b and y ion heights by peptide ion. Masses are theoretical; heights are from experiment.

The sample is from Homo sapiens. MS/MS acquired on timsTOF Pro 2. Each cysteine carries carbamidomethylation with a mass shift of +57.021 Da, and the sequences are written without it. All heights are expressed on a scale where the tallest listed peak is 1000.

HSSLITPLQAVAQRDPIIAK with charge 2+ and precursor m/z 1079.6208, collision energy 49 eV
[425.214,110] = b4, [538.298,626] = b5, [541.371,275] = y5, [639.346,110] = b6, [656.398,121] = y6, [977.541,539] = b9, [1011.595,593] = y9, [1110.663,308] = y10
[1309.759,428] = y12, [1346.743,1000] = b13, [1519.896,549] = y14, [1617.871,231] = b15

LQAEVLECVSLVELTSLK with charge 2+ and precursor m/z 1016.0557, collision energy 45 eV
[242.150,269] = b2, [313.187,335] = b3, [347.229,450] = y3, [442.230,511] = b4, [448.277,566] = y4, [541.298,1000] = b5, [561.361,330] = y5, [654.382,374] = b6
[690.403,676] = y6, [783.425,154] = b7, [789.472,390] = y7, [902.556,472] = y8, [943.455,55] = b8, [989.588,439] = y9, [1042.524,203] = b9, [1088.656,346] = y10
[1129.556,137] = b10, [1242.640,115] = b11, [1248.687,747] = y11, [1341.708,121] = b12, [1377.729,450] = y12, [1490.813,687] = y13, [1589.882,115] = y14

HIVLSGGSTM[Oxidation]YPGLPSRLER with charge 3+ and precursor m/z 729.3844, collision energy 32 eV
[251.150,506] = b2, [350.219,273] = b3, [594.330,688] = y10(2+), [667.848,649] = y11(2+), [790.398,520] = y14(2+), [818.909,286] = y15(2+), [862.425,740] = y16(2+), [918.967,156] = y17(2+)
[968.501,1000] = y18(2+), [1025.043,584] = y19(2+)

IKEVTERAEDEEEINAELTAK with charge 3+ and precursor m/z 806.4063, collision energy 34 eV
[371.229,414] = b3, [432.282,621] = y4, [528.788,310] = b9(2+), [559.290,115] = y10(2+), [561.324,598] = y5, [571.345,149] = b5, [586.301,529] = b10(2+), [623.812,425] = y11(2+)
[632.361,138] = y6, [650.823,517] = b11(2+), [715.344,253] = b12(2+), [746.404,345] = y7, [779.865,506] = b13(2+), [836.407,747] = b14(2+), [859.488,115] = y8, [893.429,586] = b15(2+)
[974.461,851] = y17(2+), [988.531,241] = y9, [993.469,425] = b17(2+), [1023.995,1000] = y18(2+), [1088.516,575] = y19(2+), [1100.534,540] = b19(2+), [1117.573,126] = y10, [1152.564,126] = y20(2+)
[1171.595,471] = b10, [1246.616,563] = y11, [1558.723,126] = b13

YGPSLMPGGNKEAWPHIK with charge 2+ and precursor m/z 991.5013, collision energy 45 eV
[260.197,443] = y2, [397.256,623] = y3, [494.309,869] = y4, [518.261,1000] = b5, [649.301,426] = b6, [751.425,197] = y6, [1302.615,180] = b13, [1333.701,164] = y12
[1464.742,475] = y13, [1488.694,426] = b14

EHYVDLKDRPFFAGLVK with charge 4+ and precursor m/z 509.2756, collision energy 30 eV
[267.109,217] = b2, [359.265,275] = y3, [416.287,221] = y4, [430.172,1000] = b3, [439.760,46] = y8(2+), [487.324,192] = y5, [517.811,171] = y9(2+), [575.324,346] = y10(2+)
[639.372,279] = y11(2+), [644.267,58] = b5, [695.914,92] = y12(2+), [700.852,62] = b11(2+), [809.904,54] = b13(2+), [838.415,108] = b14(2+), [1277.736,125] = y11

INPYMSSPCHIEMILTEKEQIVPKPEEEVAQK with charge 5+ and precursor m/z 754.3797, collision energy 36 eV
[346.208,539] = y3, [445.277,481] = y4, [465.232,865] = y8(2+), [683.882,539] = y12(2+), [780.836,1000] = b13(2+), [876.481,789] = y15(2+), [1154.605,904] = y10, [1623.859,904] = y14

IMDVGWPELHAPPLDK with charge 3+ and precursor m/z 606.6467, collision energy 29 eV
[558.806,1000] = y10(2+), [569.329,283] = y5, [640.366,543] = y6, [651.846,467] = y11(2+), [680.356,261] = y12(2+), [702.328,109] = b6, [729.891,315] = y13(2+), [787.404,120] = y14(2+)

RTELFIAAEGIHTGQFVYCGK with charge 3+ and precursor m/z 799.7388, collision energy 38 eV
[204.134,179] = y2, [364.165,447] = y3, [387.199,143] = b3, [416.240,357] = b7(2+), [451.758,125] = b8(2+), [500.283,345] = b4, [527.228,1000] = y4, [544.790,393] = b10(2+)
[598.779,303] = y10(2+), [626.297,71] = y5, [647.351,202] = b5, [655.322,119] = y11(2+), [669.862,482] = b12(2+), [683.832,60] = y12(2+), [720.386,690] = b13(2+), [748.896,232] = b14(2+)
[760.435,65] = b6, [773.365,60] = y6, [812.926,65] = b15(2+), [819.391,202] = y15(2+), [831.472,351] = b7, [886.460,143] = b16(2+), [902.509,417] = b8, [935.994,452] = b17(2+)
[958.445,387] = y8, [1017.526,71] = b18(2+), [1031.552,322] = b9, [1059.493,310] = y9, [1088.573,387] = b10, [1097.541,315] = b19(2+), [1121.054,60] = y20(2+), [1126.052,351] = b20(2+)
[1196.552,65] = y10, [1201.658,351] = b11, [1366.657,458] = y12, [1566.737,149] = y14

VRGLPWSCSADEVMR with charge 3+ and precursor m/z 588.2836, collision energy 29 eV
[306.159,816] = y2, [313.198,602] = b3, [355.211,684] = b6(2+), [405.228,623] = y3, [426.282,1000] = b4, [484.202,592] = y8(2+), [523.335,224] = b5, [534.270,367] = y4
[649.297,918] = y5, [709.414,847] = b6, [720.334,775] = y6, [796.446,521] = b7, [807.367,582] = y7, [956.477,326] = b8, [967.397,418] = y8, [1043.509,245] = b9
[1054.429,469] = y9